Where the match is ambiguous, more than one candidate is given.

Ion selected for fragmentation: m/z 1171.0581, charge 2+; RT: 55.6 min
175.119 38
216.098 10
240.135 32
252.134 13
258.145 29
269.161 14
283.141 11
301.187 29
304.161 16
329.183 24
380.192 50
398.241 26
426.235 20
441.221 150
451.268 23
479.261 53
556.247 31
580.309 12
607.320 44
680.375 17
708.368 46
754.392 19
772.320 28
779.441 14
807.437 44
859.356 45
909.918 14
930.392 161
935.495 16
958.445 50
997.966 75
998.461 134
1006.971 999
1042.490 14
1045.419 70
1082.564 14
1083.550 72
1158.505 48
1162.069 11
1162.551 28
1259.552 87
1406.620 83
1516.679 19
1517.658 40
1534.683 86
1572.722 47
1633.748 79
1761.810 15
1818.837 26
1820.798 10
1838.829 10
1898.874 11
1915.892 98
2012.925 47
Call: LSGAPPGQVQFTLN(deam)ASSEDHER, 99%
Modified residues: deamidation on N14
Formula: C99H153N29O37
Monoisotopic mass: 2340.0982 Da
Error: +1.5 ppm
Intensity explained: 93%
Backbone bonds with an ion: 18 of 21
Observed mass: 2340.102 Da
Order taken from the database: L1-G3, S17-E18
Fragment assignments: 175.12 [y1], 216.10 [SGA internal], 240.14 [b3-H2O], 252.13 [PPG internal], 258.15 [b3], 283.14 [PGQ internal], 301.19 [a4], 304.16 [y2], 329.18 [b4], 380.19 [PPGQ internal], 398.24 [a5], 426.24 [b5], 441.22 [y3], 479.26 [PPGQV internal], 556.25 [y4], 580.31 [b7], 607.32 [PPGQVQ internal], 680.38 [a8], 708.37 [b8], 772.32 [y6], 779.44 [a9], 807.44 [b9], 859.36 [y7], 909.92 [y16 2+], 930.39 [y8], 935.50 [b10], 958.45 [y17 2+], 997.97 [y18-H2O 2+], 998.46 [y18-NH3 2+], 1006.97 [y18 2+], 1042.49 [y19 2+], 1045.42 [y9], 1082.56 [b11], 1158.51 [y10], 1162.55 [p-NH3 2+], 1259.55 [y11], 1406.62 [y12], 1516.68 [y13-H2O], 1517.66 [y13-NH3], 1534.68 [y13], 1633.75 [y14], 1761.81 [y15], 1818.84 [y16], 1915.89 [y17], 2012.93 [y18]

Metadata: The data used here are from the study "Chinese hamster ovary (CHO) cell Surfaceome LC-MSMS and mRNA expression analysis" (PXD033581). The sample originates from Cricetulus griseus. The sample: strain: CHO cells; material: cells; extract: cell surface capture N-glycopeptides (biotin hydrazide, streptavidin, PNGaseF release). The proteins were cleaved with trypsin. Instrument = Q Exactive HF-X.